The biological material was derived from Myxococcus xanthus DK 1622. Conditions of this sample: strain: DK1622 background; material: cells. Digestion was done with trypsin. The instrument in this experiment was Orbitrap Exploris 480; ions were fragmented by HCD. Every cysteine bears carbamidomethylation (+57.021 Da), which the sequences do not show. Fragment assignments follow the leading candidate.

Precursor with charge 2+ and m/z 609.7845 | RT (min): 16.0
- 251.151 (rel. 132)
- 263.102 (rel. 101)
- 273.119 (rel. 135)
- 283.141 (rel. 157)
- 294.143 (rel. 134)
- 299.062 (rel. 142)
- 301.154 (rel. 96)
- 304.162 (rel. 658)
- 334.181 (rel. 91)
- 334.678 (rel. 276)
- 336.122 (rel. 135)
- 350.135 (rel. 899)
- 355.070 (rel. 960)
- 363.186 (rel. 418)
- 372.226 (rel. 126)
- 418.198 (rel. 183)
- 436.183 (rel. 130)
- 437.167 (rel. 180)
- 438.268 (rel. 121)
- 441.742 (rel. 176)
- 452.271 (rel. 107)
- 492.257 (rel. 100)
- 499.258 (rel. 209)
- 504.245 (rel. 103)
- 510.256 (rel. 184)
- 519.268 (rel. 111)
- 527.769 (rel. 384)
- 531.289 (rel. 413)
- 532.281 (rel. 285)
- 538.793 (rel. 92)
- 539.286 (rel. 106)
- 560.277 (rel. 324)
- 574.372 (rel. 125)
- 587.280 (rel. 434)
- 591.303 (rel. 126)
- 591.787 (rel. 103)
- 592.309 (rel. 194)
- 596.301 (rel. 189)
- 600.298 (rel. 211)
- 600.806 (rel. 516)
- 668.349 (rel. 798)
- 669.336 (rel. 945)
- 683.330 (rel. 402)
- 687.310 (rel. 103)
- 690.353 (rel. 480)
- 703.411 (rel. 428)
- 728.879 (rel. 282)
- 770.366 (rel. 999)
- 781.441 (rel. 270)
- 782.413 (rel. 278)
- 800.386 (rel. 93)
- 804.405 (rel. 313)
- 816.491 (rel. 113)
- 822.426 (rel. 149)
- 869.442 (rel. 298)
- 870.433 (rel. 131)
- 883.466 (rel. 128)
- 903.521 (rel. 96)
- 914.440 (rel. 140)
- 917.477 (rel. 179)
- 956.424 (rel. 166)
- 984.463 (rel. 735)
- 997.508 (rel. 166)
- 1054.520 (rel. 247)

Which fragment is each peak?
770.366 [y7], 350.135 [b3], 984.463 [y9], 683.330 [y6], 869.442 [y8], 596.301 [y5], 436.183 [internal-SGYQ], 539.286 [y4]

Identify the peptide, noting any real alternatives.
SFDVSSGYQTK
Assignment confidence: very high, 99%
Also possible: none close

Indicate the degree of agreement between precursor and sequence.
The deviation from the calculated m/z of 609.7855 is -1.6 ppm.

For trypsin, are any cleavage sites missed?
No site was missed.